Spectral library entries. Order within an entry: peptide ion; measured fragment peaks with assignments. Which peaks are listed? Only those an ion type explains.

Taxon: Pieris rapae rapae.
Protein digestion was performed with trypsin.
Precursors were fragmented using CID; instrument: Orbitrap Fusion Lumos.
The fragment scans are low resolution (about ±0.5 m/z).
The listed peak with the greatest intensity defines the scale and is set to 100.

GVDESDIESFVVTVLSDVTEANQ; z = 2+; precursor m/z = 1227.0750
562.2 14 y5
661.1 13 y6
716.1 15 b7
863.1 24 y8
976.3 100 y9
977.3 22 y9 isotope
1075.5 47 y10
1079.3 48 b10
1080.2 20 b10 isotope
1159.4 11 y11-NH3
1160.4 38 b11-H2O
1176.4 95 y11
1177.4 42 y11 isotope
1178.4 70 b11
1179.3 49 b11 isotope
1259.4 27 b12-H2O
1275.5 35 y12
1277.4 86 b12
1278.5 44 b12 isotope
1374.5 50 y13
1375.6 47 y13 isotope
1459.6 43 b14-H2O
1477.6 53 b14
1478.6 23 b14 isotope
1521.6 12 y14
1590.6 28 b15
1591.6 12 b15 isotope
1608.6 21 y15
1609.7 26 y15 isotope
How sure: firm, 99%